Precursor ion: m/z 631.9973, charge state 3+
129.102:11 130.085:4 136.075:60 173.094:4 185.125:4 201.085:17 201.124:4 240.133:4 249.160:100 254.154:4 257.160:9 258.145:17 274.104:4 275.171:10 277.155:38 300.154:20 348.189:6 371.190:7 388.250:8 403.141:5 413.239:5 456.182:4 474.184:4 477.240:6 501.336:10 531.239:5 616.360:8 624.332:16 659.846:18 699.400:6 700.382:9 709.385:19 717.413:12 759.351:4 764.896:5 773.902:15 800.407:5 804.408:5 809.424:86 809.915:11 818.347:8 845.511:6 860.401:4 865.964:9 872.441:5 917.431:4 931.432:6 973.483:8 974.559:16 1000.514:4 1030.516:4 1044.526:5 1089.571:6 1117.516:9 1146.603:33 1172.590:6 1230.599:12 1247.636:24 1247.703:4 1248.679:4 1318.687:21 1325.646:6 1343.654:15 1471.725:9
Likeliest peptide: YLAEVATGDEKTDIIQK
Confidence: secure, 99%
Modifications: none
Elemental formula: C83H136N20O30
Theoretical neutral mass: 1892.9731 Da
Precursor mass error: -1.6 ppm
Explained intensity: 81%
Bonds covered: 15 of 16
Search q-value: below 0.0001
Protein: 14-3-3 protein beta/alpha-A-like (LOC109111416, A0A8C1YPX4)
Location: 127-143
Taxon: Cyprinus carpio
Peak identities:
249.160,a2
809.424,y15^2
136.075,immonium Y
277.155,b2
1146.603,y10
1247.636,y11
1318.687,y12
300.154,int(AEV)
709.385,y13^2
659.846,y12^2
258.145,y2-NH3
201.085,int(AE)
974.559,y8
624.332,y11^2
773.902,y14^2
1230.599,y11-NH3
717.413,y6
129.102,y1-H2O
501.336,y4
275.171,y2
865.964,y16^2
700.382,y6-NH3
257.160,y2-H2O
616.360,y5
388.250,y3
371.190,int(AEVA)
348.189,b3
477.240,b4
1089.571,y9
845.511,y7
699.400,y6-H2O
413.239,int(LAEV)
764.896,y14-H2O^2
800.407,y15-H2O^2
173.094,int(AT)
274.104,int(TGD)
130.085,y1-NH3

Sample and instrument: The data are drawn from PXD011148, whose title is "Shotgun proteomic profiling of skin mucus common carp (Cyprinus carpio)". The analysed material came from Cyprinus carpio. Conditions of this sample: material: skin mucus; treatment: Ichthyophthirius multifiliis exposure by cohabitation; time: 1 day post-exposure; group: exposed 1 day. The digestion used trypsin. The spectra were recorded on TripleTOF 5600.